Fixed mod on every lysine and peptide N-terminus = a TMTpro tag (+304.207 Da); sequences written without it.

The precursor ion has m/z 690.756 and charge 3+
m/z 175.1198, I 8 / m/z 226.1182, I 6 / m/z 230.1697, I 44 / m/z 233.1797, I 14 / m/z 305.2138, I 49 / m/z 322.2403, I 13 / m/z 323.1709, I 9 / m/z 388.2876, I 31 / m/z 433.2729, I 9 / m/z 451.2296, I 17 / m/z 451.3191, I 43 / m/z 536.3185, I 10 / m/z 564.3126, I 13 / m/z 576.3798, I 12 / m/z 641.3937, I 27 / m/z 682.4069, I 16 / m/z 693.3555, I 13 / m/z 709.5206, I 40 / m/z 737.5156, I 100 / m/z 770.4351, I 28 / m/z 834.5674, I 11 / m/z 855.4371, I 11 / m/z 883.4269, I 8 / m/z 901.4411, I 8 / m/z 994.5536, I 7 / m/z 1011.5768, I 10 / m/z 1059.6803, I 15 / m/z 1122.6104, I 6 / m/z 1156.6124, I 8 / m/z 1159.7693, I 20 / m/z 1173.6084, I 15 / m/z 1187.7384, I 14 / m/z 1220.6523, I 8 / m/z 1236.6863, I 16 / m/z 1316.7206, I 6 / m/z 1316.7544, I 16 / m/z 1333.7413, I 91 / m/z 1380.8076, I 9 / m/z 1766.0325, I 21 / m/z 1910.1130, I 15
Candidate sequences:
1. KPPQQLEW(kyn)K (0.90)
Modified residues: oxidation to kynurenine on W8 | Monoisotopic mass: 2069.2455 Da | Intensity explained: 64% | Cleavages seen: 7 of 8 | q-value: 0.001 | Organism: Mus musculus
Annotated peaks:
226.1182: int. PQ
305.2138: tag ion
323.1709: int. PPQ
451.2296: int. PPQQ
451.3191: y1
564.3126: int. PPQQL
641.3937: y2
693.3555: int. PPQQLE
709.5206: a1
737.5156: b1
770.4351: y3
834.5674: b2
994.5536: y5-NH3
1011.5768: y5
1059.6803: b4
1122.6104: y6-NH3
1187.7384: b5
1236.6863: y7
1316.7206: y8-NH3
1333.7413: y8

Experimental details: This one is from Mus musculus. Experimental condition: strain: C57BL/6J; genotype: wild type; mixed in run: ages 6, 15, 24 and 30 months. Peptides were produced with trypsin as the protease. Acquired on Orbitrap Fusion Lumos.